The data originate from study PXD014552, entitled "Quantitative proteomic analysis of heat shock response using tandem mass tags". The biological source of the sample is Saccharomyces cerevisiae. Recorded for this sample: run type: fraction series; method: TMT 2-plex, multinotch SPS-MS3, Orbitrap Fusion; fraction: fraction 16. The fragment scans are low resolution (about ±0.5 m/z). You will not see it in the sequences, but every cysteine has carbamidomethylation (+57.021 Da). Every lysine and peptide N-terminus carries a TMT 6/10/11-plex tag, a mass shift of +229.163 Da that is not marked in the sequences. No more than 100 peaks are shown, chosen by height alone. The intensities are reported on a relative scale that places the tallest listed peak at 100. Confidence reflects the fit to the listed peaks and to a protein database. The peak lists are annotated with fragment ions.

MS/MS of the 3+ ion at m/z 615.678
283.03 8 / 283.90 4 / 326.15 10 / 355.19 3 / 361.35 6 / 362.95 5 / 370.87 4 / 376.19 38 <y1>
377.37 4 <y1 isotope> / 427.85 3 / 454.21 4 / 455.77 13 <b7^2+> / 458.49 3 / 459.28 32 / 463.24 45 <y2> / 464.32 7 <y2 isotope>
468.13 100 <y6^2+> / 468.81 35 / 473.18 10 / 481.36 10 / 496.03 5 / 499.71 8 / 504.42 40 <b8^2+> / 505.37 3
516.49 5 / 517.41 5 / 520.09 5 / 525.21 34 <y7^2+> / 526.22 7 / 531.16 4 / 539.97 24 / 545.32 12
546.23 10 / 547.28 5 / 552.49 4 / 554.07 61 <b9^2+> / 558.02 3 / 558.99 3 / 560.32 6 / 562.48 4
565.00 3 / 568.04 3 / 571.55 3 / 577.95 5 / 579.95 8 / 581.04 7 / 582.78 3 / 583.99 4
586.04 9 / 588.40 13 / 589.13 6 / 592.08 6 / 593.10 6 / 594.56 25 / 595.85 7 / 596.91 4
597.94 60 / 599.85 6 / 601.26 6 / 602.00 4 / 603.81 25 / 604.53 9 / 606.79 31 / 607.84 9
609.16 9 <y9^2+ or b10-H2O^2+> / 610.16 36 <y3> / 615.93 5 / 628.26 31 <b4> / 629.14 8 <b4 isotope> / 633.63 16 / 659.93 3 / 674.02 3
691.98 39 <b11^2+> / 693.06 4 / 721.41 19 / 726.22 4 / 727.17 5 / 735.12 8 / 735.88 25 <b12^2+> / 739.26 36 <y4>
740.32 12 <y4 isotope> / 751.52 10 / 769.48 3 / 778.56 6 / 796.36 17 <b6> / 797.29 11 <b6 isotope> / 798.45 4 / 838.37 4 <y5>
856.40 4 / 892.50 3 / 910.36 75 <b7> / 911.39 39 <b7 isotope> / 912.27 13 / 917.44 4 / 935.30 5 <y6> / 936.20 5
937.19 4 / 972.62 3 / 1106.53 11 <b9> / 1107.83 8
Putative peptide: VAVEPANPVEM(ox)SK
Certainty: near certain, 99%
Modified residues: oxidation on M11
Share of listed intensity explained: 52%
Bonds covered: 8 of 12
Source protein: Ribosome assembly protein 1 (RIA1, P53893)
Residues: 681-693
Taxon: Saccharomyces cerevisiae
Order not fixed by the main ion series: V1-E4, P5-A6